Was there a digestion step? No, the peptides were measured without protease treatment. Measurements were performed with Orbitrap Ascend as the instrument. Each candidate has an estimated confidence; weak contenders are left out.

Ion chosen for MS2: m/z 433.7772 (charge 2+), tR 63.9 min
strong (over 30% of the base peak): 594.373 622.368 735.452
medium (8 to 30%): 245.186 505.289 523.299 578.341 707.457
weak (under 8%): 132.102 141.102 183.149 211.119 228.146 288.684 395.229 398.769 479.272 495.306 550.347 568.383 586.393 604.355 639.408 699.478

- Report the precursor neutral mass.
  The m/z less the proton mass (1.00728), all multiplied by 2, is 865.540 Da.

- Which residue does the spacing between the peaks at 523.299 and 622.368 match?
  gap=99.069; residue=valine (V); residue mass=99.068

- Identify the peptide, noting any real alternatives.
  - ARPPTVIL (secure)

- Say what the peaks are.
    132.102 y1
  211.119 b2-NH3
  228.146 b2
  245.186 y2
  395.229 internal-PPTV
  495.306 a5
  505.289 b5-H2O
  523.299 b5
  594.373 a6
  604.355 b6-H2O
  622.368 b6
  639.408 y6
  707.457 a7
  735.452 b7

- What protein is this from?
  Sperm-associated antigen 4 protein (SPAG4, Q9NPE6), residues 295 to 302.

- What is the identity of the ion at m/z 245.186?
  Assignment for m/z 245.186: y2, i.e. the last 2 residues (IL), charge 1+.